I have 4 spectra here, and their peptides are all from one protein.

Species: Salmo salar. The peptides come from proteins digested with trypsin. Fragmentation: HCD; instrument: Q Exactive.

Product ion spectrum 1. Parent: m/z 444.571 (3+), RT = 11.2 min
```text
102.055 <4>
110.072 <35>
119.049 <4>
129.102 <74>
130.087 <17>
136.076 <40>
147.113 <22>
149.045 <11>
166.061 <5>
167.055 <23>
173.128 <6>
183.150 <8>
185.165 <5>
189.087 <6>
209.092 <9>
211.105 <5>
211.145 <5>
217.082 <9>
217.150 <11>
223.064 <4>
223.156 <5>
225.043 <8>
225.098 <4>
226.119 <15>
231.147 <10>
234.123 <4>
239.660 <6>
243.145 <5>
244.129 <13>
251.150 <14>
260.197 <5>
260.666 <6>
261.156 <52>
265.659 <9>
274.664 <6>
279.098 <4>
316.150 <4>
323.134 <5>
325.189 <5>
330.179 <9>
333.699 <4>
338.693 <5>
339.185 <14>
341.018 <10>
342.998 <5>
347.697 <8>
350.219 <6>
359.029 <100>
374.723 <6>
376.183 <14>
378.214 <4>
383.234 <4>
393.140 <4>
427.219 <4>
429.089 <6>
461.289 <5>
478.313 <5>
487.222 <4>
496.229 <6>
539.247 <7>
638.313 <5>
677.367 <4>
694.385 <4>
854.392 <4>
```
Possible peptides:
* KVLHSEVYN[+0.9840]NK: 99%
Ion assignments:
mz,ion
102.06,immonium E
110.07,immonium H
129.10,y1-H2O
130.09,y1-NH3
136.08,immonium Y
147.11,y1
211.15,b2-NH3
231.15,b4-NH3^2+
239.66,b4^2+
243.15,y2-H2O
244.13,y2-NH3
261.16,y2
274.66,b5-NH3^2+
316.15,internal SEV
338.69,b6-H2O^2+
339.19,b6-NH3^2+
347.70,b6^2+
350.22,internal VLH
376.18,y3
393.14,internal YN[+0.9840]N
461.29,b4-NH3
478.31,b4
487.22,y8-H2O^2+
496.23,y8^2+
539.25,y4
638.31,y5
677.37,b6-NH3
694.39,b6
854.39,y7

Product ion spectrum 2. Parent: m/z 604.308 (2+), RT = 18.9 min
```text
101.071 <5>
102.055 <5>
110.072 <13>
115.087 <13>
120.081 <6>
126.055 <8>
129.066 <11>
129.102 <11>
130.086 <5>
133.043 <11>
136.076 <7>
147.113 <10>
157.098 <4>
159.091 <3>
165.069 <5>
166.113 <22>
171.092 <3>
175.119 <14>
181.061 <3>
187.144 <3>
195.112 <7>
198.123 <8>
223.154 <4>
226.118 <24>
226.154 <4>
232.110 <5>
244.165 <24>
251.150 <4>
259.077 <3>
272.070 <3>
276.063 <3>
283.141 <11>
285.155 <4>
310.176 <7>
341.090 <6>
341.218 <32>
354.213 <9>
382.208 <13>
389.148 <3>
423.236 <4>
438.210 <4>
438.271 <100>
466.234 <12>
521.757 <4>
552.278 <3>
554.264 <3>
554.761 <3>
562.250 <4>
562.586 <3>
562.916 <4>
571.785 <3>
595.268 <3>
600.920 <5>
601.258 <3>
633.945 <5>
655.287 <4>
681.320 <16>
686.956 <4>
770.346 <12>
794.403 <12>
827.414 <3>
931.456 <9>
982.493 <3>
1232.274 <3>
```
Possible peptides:
* PQGVIC[+57.0215]DPPPK: 99%
Ion assignments:
mz,ion
101.07,immonium Q
129.10,y1-H2O
130.09,y1-NH3
133.04,immonium C(cam)
147.11,y1
157.10,internal GV
195.11,internal PP
198.12,a2
226.12,b2
226.15,y2-H2O
244.17,y2
276.06,internal C[+57.0215]D
283.14,b3
285.16,internal QGV
341.22,y3
354.21,a4
382.21,b4
389.15,internal IC[+57.0215]D
438.27,y4
770.35,b7
982.49,y9

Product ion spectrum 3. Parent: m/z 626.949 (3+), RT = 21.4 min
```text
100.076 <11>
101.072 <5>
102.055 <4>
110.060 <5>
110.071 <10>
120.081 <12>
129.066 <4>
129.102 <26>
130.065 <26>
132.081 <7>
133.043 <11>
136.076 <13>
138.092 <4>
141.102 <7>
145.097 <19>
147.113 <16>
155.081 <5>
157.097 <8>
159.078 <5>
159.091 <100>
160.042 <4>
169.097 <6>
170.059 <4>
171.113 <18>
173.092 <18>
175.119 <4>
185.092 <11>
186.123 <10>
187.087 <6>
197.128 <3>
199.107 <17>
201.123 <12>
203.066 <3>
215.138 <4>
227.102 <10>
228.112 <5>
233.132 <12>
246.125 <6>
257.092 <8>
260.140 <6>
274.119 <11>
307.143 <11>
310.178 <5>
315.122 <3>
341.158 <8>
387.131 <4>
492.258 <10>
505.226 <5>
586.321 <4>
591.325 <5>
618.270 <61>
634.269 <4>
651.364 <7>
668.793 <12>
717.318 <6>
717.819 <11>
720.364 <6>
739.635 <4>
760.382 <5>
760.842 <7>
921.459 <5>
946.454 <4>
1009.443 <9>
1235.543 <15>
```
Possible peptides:
* ATWSPTPEC[+57.0215]EEVK[+57.0215]C[+57.0215]K: 90%
Ion assignments:
mz,ion
102.06,immonium E
129.10,y1-H2O
133.04,immonium C(cam)
145.10,a2
147.11,y1
155.08,b2-H2O
157.10,internal SP-CO
159.09,immonium W
171.11,internal PT-CO
173.09,b2
185.09,internal SP
199.11,internal PT
227.10,internal PE
246.13,internal WS-CO
274.12,internal WS
307.14,y2
341.16,b3-H2O
387.13,internal PEC[+57.0215]
492.26,y3
505.23,y7^2+
591.33,y4
618.27,y9^2+
668.79,y10^2+
717.32,y11^2+
717.82,y11^2+ isotope
720.36,y5
760.84,y12^2+
1009.44,y7
1235.54,y9

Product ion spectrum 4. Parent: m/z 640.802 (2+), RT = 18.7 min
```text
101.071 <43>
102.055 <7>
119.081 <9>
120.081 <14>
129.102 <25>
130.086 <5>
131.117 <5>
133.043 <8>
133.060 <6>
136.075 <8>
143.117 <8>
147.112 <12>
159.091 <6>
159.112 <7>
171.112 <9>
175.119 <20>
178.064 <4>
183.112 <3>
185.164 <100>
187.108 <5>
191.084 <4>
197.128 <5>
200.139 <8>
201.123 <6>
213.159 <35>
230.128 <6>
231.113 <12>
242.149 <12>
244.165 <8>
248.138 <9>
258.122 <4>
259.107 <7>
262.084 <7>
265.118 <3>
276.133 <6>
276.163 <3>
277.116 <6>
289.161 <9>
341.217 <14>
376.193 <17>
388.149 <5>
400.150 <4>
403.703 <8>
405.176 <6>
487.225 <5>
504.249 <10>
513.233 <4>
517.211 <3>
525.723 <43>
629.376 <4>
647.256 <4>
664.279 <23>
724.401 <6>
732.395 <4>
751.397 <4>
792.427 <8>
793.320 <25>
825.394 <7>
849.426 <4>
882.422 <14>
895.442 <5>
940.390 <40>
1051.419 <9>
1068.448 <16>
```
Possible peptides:
* VIQFEC[+57.0215]QSNR: 90%
Ion assignments:
mz,ion
101.07,immonium Q
102.06,immonium E
120.08,immonium F
133.04,immonium C(cam)
175.12,y1
185.16,a2
213.16,b2
242.15,internal IQ
248.14,internal QF-CO
259.11,internal FE-H2O
276.13,internal QF
277.12,internal FE
289.16,y2
341.22,b3
376.19,y3
405.18,internal QFE
487.23,y4-NH3
504.25,y4
525.72,y8-H2O^2+
647.26,y5-NH3
664.28,y5
793.32,y6
940.39,y7
1051.42,y8-NH3
1068.45,y8

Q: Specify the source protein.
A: Complement factor H (LOC106595673, A0ABM3CBC1).

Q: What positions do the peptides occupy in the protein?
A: VIQFECQSNR (171-180), ATWSPTPECEEVKCK (258-272), KVLHSEVYNNK (531-541), PQGVICDPPPK (575-585).

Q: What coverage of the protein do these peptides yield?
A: 47 of 825 residues, which is 6%.